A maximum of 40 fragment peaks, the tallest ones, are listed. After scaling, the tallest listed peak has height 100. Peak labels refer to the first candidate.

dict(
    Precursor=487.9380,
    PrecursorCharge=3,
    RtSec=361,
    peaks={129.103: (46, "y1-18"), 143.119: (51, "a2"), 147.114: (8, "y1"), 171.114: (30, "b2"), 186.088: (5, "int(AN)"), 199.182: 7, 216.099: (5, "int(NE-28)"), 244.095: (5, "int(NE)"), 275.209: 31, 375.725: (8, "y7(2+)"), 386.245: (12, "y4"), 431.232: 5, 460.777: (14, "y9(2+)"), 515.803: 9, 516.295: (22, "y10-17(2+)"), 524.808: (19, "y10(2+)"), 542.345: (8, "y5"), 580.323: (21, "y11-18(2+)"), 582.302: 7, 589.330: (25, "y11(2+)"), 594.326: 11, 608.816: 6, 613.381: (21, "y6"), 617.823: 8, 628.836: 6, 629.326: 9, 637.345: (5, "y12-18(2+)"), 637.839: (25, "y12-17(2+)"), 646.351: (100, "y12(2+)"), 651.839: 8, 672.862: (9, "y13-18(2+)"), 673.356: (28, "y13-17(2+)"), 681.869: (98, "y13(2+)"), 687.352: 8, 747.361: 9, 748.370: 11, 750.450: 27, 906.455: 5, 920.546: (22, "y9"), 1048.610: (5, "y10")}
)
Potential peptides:
1) VANEQGLHARPAAK [99%]
Modifications: none
Theoretical neutral mass: 1460.7848 Da
Matched intensity: 78%
Backbone bonds with an ion: 10 of 13
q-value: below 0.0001
Precursor neutral mass: 1460.792 Da
Residues the ladder does not order: G6-L7, P11-A13

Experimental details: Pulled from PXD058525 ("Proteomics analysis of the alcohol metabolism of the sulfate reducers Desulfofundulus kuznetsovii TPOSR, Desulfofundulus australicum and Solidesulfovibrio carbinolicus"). Sample conditions: material: cells; genotype: wild type; treatment: electron donor: ethanol; dose: 20 mM; medium: sulfate basal medium with cobalt and vitamin B12; time: mid-exponential phase. Proteolytic enzyme: trypsin. Precursors were fragmented using HCD; instrument: Orbitrap Exploris 480.